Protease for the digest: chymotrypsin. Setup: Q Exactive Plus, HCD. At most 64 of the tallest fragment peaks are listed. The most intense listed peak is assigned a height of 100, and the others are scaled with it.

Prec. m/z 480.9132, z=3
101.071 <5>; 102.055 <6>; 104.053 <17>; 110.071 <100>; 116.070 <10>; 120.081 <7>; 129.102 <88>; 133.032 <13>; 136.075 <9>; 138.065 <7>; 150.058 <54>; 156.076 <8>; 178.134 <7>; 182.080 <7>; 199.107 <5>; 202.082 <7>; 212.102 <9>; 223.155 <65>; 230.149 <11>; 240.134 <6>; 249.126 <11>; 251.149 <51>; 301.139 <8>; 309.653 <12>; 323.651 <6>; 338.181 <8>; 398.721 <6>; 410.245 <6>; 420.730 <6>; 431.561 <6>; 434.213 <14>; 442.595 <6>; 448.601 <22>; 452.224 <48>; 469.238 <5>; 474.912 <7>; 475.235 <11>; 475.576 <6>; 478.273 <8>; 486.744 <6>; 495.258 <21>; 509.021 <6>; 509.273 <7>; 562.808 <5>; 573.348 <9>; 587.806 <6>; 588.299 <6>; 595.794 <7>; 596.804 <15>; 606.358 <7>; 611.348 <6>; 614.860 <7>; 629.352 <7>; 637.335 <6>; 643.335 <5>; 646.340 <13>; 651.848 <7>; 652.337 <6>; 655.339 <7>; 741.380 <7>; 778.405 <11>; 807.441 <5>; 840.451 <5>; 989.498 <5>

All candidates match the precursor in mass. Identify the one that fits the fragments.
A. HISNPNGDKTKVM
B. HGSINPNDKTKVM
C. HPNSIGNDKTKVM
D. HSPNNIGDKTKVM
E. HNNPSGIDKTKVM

Answer: A
Per candidate, the matched b and y ions number 14 for A, 7 for B, 7 for C, 8 for D and 7 for E.

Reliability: 99%
Fragment annotation: 104.053: immonium M, 110.071: immonium H, 150.058: y1, 202.082: internal SN, 212.102: internal NP, 223.155: a2, 230.149: internal KT, 249.126: y2, 251.149: b2, 323.651: b6-NH3^2, 338.181: b3, 434.213: b4-H2O, 452.224: b4, 474.912: p-H2O^3, 475.235: p-NH3^3, 478.273: y4, 486.744: y9-NH3^2, 495.258: y9^2, 587.806: b11-H2O^2, 588.299: b11-NH3^2, 595.794: y11^2, 596.804: b11^2, 606.358: y5, 637.335: b12-H2O^2, 643.335: y12-H2O^2, 646.340: b12^2, 652.337: y12^2, 778.405: y7, 989.498: y9